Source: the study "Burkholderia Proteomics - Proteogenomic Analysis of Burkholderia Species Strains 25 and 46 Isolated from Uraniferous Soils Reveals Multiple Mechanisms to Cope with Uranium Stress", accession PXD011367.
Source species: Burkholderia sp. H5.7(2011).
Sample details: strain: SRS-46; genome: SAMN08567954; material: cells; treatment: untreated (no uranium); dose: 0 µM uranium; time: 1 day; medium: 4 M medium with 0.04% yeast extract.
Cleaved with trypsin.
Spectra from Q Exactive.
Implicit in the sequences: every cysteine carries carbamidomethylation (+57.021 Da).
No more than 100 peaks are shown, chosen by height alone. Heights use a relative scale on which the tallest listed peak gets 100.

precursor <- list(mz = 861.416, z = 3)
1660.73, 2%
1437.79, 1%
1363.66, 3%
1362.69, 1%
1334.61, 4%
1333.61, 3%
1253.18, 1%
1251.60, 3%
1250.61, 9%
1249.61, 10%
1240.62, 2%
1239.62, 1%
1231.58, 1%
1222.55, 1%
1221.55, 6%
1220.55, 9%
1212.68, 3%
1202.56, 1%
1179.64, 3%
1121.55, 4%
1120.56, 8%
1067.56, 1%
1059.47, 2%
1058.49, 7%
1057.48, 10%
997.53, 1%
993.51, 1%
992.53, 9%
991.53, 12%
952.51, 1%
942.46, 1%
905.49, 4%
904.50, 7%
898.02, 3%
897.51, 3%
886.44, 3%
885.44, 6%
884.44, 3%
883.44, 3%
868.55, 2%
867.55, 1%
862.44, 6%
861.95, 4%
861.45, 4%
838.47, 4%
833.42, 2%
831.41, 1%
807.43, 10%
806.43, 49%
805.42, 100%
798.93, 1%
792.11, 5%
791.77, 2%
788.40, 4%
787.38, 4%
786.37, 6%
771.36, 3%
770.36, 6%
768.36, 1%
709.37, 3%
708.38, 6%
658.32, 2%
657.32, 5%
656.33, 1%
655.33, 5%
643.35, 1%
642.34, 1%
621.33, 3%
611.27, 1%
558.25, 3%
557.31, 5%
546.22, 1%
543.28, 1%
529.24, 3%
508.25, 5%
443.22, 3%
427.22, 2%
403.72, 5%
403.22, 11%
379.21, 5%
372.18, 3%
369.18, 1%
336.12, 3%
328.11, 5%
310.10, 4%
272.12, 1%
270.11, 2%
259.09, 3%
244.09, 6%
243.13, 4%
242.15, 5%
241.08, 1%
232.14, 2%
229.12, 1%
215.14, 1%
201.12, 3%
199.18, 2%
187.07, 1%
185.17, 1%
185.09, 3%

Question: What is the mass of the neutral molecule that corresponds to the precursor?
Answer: From (m/z − 1.00728) × 3 we get 2581.226 Da.

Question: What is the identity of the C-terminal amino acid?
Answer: Arginine (R)

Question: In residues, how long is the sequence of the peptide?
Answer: Number of residues: 23.

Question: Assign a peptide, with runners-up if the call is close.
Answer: EQKGDVEVGDYIEESVPSIEFGR
Estimated confidence: 99%

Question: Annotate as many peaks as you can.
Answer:
| m/z | ion |
|---|---|
| 185.09 | b3-NH3(2+) |
| 201.12 | internal SI |
| 215.14 | internal IE-CO |
| 229.12 | internal VE |
| 232.14 | y2 |
| 241.08 | b2-NH3 |
| 243.13 | internal IE |
| 259.09 | internal EE |
| 272.12 | internal GDV |
| 336.12 | internal GDY |
| 369.18 | b3-NH3 |
| 379.21 | y3 |
| 403.22 | y7(2+) |
| 403.72 | y7(2+) M+1 |
| 427.22 | internal PSIE |
| 443.22 | b4 |
| 508.25 | y4 |
| 529.24 | b10(2+) |
| 558.25 | b5 |
| 621.33 | y5 |
| 657.32 | b6 |
| 658.32 | b6 M+1 |
| 708.38 | y6 |
| 768.36 | b7-H2O |
| 786.37 | b7 |
| 788.40 | y7-NH3 |
| 805.42 | y7 |
| 806.43 | y7 M+1 |
| 807.43 | y7 M+2 |
| 885.44 | b8 |
| 886.44 | b8 M+1 |
| 904.50 | y8 |
| 905.49 | y8 M+1 |
| 942.46 | b9 |
| 991.53 | y9 |
| 992.53 | y9 M+1 |
| 1057.48 | b10 |
| 1058.49 | b10 M+1 |
| 1120.56 | y10 |
| 1202.56 | b11-H2O |
| 1220.55 | b11 |
| 1221.55 | b11 M+1 |
| 1222.55 | b11 M+2 |
| 1231.58 | y11-H2O |
| 1249.61 | y11 |
| 1250.61 | y11 M+1 |
| 1333.61 | b12 |
| 1334.61 | b12 M+1 |
| 1362.69 | y12 |
| 1660.73 | b15-H2O |